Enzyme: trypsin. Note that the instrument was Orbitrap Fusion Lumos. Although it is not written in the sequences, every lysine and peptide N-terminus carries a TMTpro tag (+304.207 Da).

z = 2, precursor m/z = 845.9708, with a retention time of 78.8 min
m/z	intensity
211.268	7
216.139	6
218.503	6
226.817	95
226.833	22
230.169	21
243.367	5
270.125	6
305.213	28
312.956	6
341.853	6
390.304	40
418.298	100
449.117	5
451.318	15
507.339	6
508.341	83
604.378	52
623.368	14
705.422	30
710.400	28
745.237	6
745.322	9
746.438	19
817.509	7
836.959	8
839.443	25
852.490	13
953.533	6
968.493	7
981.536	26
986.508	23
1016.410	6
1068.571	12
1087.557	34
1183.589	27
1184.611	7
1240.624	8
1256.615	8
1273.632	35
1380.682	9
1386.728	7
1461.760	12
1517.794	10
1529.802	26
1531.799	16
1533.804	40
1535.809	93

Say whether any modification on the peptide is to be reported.
No modification to report.

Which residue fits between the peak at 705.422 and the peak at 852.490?
The step is 147.068; phenylalanine (F) has residue mass 147.068 and matches it.

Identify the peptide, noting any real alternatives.
LWTFESDGK
ID confidence: 99%

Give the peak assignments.
b1 418.298, y2 508.341, b2 604.378, a1 390.304, y8 1273.632, y7 1087.557, b3 705.422, tag ion 305.213, y4 710.400, b7 1183.589, b5 981.536, y5 839.443, y6 986.508, y1 451.318, y3 623.368, b4 852.490, b6 1068.571, b8 1240.624, precursor-18^2 836.959, y8-17 1256.615, y6-18 968.493, a5 953.533

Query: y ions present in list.
y1, y2, y3, y4, y5, y6, y7 and y8.